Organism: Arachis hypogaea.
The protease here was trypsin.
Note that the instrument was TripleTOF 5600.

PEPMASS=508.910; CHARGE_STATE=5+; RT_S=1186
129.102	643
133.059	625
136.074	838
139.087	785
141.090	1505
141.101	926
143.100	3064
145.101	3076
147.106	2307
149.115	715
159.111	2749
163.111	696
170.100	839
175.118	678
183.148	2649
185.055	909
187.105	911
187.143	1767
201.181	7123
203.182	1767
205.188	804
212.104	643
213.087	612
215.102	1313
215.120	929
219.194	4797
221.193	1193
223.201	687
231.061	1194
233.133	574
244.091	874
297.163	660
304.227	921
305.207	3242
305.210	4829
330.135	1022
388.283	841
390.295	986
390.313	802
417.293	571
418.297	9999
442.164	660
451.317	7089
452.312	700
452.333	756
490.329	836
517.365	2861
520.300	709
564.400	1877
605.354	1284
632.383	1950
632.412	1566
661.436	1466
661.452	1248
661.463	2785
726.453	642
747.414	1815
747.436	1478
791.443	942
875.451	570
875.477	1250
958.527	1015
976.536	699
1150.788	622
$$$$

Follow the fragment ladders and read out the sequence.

Precursor m/z 508.910 at 5+ works out to 2539.514 Da neutral mass.

Reading the y ions from the C-terminus, with water plus a proton (19.018) as the start:
y1 451.317: +432.299 = K(+304.21)
y2 564.400: +113.083 = L/I
y3 661.452: +97.052 = P
y5 1150.788: +489.336 = a mass that would fit G + K(+304.21)
Interval from the last y ion to the full peptide (MH+): 1389.73 = a gap of unknown composition

b series | from N-terminus | start H+ (1.007):
b1 418.297: +417.290 = L/I with the terminal +304.21
b2 517.365: +99.068 = V
b3 632.383: +115.018 = D
b4 747.414: +115.031 = D
b5 875.477: +128.063 = Q
b6 976.536: +101.059 = T

Joining the ladders at b 976.536 and y 1150.788: 414.20 = a gap of unknown composition

Together the steps give (+304.21)-LVDDQT[414.20][489.336]PLK(+304.21), with each open stretch written as its mass. Any L could be I.

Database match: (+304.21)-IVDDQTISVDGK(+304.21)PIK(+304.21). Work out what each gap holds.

ISVD accounts for the 414.20 gap (calc. 414.211).
GK(+304.21) accounts for the 489.336 gap (calc. 489.322).
Its calculated mass is 2539.499 Da, and the precursor gives 2539.514.

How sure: secure, 99%
Interpreted peaks: 451.317: y1 | 564.400: y2 | 661.452: y3 | 1150.788: y5 | 726.453: y8 2+ | 418.297: b1 | 517.365: b2 | 632.383: b3 | 747.414: b4 | 875.477: b5 | 976.536: b6 | 958.527: b6-H2O | 390.295: a1 | 605.354: int. DGK(+304.21) | 305.210: tag ion